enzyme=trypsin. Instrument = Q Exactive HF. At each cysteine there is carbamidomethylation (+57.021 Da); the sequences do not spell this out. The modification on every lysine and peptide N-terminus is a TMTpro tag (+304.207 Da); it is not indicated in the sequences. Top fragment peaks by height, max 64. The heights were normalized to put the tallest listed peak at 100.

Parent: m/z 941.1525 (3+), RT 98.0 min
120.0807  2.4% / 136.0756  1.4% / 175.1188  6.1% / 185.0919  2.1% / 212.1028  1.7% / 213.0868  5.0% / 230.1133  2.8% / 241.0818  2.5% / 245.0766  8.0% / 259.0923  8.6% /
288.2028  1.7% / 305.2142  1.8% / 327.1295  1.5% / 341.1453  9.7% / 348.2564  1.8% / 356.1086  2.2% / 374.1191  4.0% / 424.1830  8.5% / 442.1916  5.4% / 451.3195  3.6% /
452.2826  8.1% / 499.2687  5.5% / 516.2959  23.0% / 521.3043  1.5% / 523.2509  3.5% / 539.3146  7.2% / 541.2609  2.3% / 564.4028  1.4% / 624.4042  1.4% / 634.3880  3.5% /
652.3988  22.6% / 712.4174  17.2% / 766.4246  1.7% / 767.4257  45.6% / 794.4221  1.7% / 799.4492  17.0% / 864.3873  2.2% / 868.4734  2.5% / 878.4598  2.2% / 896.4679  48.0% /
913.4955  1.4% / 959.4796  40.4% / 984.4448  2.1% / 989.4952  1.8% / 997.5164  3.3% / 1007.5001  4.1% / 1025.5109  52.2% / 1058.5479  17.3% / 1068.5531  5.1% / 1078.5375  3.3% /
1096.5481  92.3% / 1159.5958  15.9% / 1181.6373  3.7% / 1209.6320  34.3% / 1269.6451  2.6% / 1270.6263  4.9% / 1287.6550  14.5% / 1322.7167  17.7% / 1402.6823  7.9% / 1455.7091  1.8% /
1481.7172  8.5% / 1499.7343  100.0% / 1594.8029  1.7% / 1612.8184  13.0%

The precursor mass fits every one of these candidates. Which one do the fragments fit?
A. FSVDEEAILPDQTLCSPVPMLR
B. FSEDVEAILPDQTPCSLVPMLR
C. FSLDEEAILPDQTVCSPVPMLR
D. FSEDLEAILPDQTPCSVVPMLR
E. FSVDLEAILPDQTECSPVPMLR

Best fit: C

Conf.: firm, 99%
Ion assignments: 1499.7343 y13, 1096.5481 b7, 1025.5109 b6, 896.4679 b5, 767.4257 b4, 959.4796 y8, 1209.6320 b8, 516.2959 y4, 652.3988 b3, 1322.7167 b9, 1058.5479 y9, 712.4174 y6, 799.4492 y7, 1159.5958 y10, 1287.6550 y11, 1612.8184 y14, 341.1453 internal PDQ, 259.0923 internal EE, 1481.7172 y13-18, 452.2826 b1, 245.0766 internal DE, 1402.6823 y12, 539.3146 b2, 175.1188 y1, 499.2687 y4-17, 442.1916 internal PDQT, 1068.5531 a7, 213.0868 internal PD, 1270.6263 y11-17, 1007.5001 b6-18, 374.1191 internal DEE, 1181.6373 a8, 634.3880 b3-18, 1078.5375 b7-18, 997.5164 a6, 230.1133 internal QT, 1269.6451 y11-18, 241.0818 internal EE-18, 868.4734 a5, 120.0807 imm F, 541.2609 internal PDQTV, 878.4598 b5-18, 356.1086 internal DEE-18, 185.0919 internal SP, 305.2142 cleaved tag, 1594.8029 y14-18, 212.1028 internal QT-18, 288.2028 y2, 521.3043 b2-18, 624.4042 a3